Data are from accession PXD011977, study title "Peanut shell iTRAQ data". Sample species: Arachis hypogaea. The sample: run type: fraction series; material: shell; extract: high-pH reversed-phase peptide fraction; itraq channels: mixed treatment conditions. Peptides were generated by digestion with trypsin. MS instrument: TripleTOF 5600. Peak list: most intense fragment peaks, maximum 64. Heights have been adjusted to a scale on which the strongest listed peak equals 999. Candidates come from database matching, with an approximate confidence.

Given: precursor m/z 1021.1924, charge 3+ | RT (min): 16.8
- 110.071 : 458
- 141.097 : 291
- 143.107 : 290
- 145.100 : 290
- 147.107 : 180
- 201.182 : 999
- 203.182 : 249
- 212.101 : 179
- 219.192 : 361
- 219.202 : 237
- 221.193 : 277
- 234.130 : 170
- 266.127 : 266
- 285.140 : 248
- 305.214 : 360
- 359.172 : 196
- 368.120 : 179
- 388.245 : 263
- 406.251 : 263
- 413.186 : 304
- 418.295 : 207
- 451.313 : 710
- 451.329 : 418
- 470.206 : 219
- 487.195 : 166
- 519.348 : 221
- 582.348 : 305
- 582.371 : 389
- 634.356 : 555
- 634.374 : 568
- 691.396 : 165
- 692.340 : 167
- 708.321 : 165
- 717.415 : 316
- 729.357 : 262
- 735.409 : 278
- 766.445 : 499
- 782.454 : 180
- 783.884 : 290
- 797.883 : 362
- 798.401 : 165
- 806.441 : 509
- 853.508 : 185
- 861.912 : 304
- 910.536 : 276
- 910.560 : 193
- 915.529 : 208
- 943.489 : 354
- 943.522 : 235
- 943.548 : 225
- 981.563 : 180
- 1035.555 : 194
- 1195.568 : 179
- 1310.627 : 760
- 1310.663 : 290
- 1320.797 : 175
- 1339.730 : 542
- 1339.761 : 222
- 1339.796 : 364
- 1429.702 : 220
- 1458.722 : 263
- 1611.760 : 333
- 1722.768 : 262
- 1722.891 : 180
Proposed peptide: [iTRAQ8plex]-TLDTAHHDDFHQPNFAGASIMK[iTRAQ8plex] (prob. 99%)
Modified residues: an iTRAQ 8-plex tag on the N-terminus and an iTRAQ 8-plex tag on K22
Cleavages seen: 14 of 21
Peak identities:
- 110.071 : 458 = imm. H
- 141.097 : 291 = unassigned
- 143.107 : 290 = unassigned
- 145.100 : 290 = unassigned
- 147.107 : 180 = unassigned
- 201.182 : 999 = unassigned
- 203.182 : 249 = unassigned
- 212.101 : 179 = unassigned
- 219.192 : 361 = unassigned
- 219.202 : 237 = unassigned
- 221.193 : 277 = unassigned
- 234.130 : 170 = unassigned
- 266.127 : 266 = unassigned
- 285.140 : 248 = unassigned
- 305.214 : 360 = tag ion
- 359.172 : 196 = PNF internal
- 368.120 : 179 = HDD internal
- 388.245 : 263 = unassigned
- 406.251 : 263 = unassigned
- 413.186 : 304 = unassigned
- 418.295 : 207 = unassigned
- 451.313 : 710 = y_1
- 451.329 : 418 = unassigned
- 470.206 : 219 = unassigned
- 487.195 : 166 = unassigned
- 519.348 : 221 = b_2
- 582.348 : 305 = y_2
- 582.371 : 389 = unassigned
- 634.356 : 555 = unassigned
- 634.374 : 568 = b_3
- 691.396 : 165 = unassigned
- 692.340 : 167 = unassigned
- 708.321 : 165 = unassigned
- 717.415 : 316 = b_4-H2O
- 729.357 : 262 = b_10^2+
- 735.409 : 278 = b_4
- 766.445 : 499 = unassigned
- 782.454 : 180 = unassigned
- 783.884 : 290 = unassigned
- 797.883 : 362 = b_11^2+
- 798.401 : 165 = unassigned
- 806.441 : 509 = b_5
- 853.508 : 185 = y_5
- 861.912 : 304 = b_12^2+
- 910.536 : 276 = y_6
- 910.560 : 193 = unassigned
- 915.529 : 208 = unassigned
- 943.489 : 354 = unassigned
- 943.522 : 235 = b_6
- 943.548 : 225 = unassigned
- 981.563 : 180 = y_7
- 1035.555 : 194 = unassigned
- 1195.568 : 179 = unassigned
- 1310.627 : 760 = b_9
- 1310.663 : 290 = unassigned
- 1320.797 : 175 = unassigned
- 1339.730 : 542 = y_10
- 1339.761 : 222 = unassigned
- 1339.796 : 364 = unassigned
- 1429.702 : 220 = unassigned
- 1458.722 : 263 = unassigned
- 1611.760 : 333 = unassigned
- 1722.768 : 262 = unassigned
- 1722.891 : 180 = unassigned